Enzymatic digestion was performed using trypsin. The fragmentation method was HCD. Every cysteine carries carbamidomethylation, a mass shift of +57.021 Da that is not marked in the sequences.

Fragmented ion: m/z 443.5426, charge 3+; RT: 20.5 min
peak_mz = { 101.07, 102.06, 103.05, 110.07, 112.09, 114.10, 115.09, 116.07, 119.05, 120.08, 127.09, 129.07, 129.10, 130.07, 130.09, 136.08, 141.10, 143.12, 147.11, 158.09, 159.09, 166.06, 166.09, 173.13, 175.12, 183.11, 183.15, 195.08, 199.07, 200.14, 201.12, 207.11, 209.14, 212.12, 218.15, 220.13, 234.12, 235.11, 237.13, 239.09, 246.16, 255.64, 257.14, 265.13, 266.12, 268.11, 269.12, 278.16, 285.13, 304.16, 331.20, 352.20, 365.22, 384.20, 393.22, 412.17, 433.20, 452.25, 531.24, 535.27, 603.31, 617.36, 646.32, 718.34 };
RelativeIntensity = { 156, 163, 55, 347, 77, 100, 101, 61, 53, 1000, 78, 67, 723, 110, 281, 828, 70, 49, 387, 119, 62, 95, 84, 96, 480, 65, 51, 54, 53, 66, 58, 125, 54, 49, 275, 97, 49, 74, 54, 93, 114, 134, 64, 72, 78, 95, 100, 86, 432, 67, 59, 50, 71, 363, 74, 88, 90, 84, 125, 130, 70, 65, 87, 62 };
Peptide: FHVM(ox)AQM(ox)SFAK
Match confidence: confident, 99%
Also possible: -
Modified residues: oxidation on M4 and oxidation on M7 | Molecular formula: C59H89N15O16S2 | Calculated monoisotopic mass: 1327.6053 Da | Intensity explained: 48% | Observed mass: 1327.606 Da
Fragment annotation: imm Q (101.07), imm H (110.07), imm F (120.08), y1-H2O (129.10), y1-NH3 (130.09), y1 (147.11), y3++ (183.11), y2-H2O (200.14), y2-NH3 (201.12), y2 (218.15), a2 (257.14), b4++ (266.12), b2 (285.13), y3 (365.22), b3 (384.20), y4 (452.25), b4 (531.24)